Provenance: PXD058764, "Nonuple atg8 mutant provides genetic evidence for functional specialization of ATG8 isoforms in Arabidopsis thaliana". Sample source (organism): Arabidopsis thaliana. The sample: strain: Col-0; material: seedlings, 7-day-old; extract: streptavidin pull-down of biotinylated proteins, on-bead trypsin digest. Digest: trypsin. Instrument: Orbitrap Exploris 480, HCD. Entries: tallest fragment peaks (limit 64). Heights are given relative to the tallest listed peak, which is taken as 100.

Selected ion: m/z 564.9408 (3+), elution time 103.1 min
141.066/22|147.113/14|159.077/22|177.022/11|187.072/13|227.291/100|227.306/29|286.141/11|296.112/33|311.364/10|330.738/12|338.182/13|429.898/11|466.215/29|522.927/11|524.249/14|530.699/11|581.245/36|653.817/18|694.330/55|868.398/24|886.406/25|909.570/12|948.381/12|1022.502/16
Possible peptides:
1. ADSIHFNTLIDGLC(+45.99)K (confident, 99%)
Calculated mass: 1691.8011 Da; Precursor mass error: -0.3 ppm; Intensity explained: 57%; Bond coverage: 10 of 14
Assigned peaks:
141.066/22 (?)|147.113/14 (y1+)|159.077/22 (a2+)|177.022/11 (?)|187.072/13 (b2+)|227.291/100 (?)|227.306/29 (?)|286.141/11 (int IDG)|296.112/33 (y2+)|311.364/10 (?)|330.738/12 (?)|338.182/13 (int SIH)|429.898/11 (?)|466.215/29 (y4+)|522.927/11 (?)|524.249/14 (b5+)|530.699/11 (?)|581.245/36 (y5+)|653.817/18 (y11++)|694.330/55 (y6+)|868.398/24 (b8-H2O+)|886.406/25 (b8+)|909.570/12 (?)|948.381/12 (?)|1022.502/16 (y9+)